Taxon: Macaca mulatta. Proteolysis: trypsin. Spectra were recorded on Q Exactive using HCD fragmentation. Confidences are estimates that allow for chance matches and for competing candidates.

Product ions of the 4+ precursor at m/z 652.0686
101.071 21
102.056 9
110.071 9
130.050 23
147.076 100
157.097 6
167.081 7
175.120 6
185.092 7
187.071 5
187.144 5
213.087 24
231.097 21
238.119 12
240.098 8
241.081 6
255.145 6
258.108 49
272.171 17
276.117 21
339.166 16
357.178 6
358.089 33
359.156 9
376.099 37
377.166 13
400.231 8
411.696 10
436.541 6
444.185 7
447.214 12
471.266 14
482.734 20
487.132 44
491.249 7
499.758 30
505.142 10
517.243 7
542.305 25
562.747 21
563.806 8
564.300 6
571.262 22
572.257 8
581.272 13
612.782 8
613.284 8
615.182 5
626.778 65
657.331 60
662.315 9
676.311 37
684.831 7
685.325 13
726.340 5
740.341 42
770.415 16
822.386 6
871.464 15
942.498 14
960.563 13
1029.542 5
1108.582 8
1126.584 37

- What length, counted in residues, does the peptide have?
  25 residues.

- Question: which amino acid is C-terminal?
  Arginine, i.e. R.

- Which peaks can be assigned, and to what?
  - y1, 175.120
- y2, 272.171
- y3, 400.231
- y4, 471.266
- y5, 542.305
- y6, 657.331
- y7, 770.415
- y8, 871.464
- y9, 942.498
- y11, 1126.584
- b4, 444.185
- b7, 685.325
- b8, 822.386
- b8^2, 411.696
- b9^2, 447.214
- b10^2, 482.734
- b11^2, 562.747
- b12^2, 626.778
- b13^2, 676.311
- b14^2, 740.341
- y2-NH3, 255.145
- y11-H2O, 1108.582
- internal PS-CO, 157.097
- internal PS-H2O, 167.081
- internal PS, 185.092
- internal DA, 187.071
- internal DAA, 258.108
- internal DGAL, 357.178
- Q immonium, 101.071
- H immonium, 110.071

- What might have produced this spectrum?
  * RDGDGALHAAC(+57.02)QVQPSATLDAAQPR - 99%

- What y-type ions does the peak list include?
  y1, y2, y3, y4, y5, y6, y7, y8, y9 and y11.

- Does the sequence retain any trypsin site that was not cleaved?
  The missed-cleavage count is 1, with no cut after R1.

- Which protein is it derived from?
  Superoxide dismutase [Cu-Zn] (SOD3, F7H9D9), residues 53 to 77.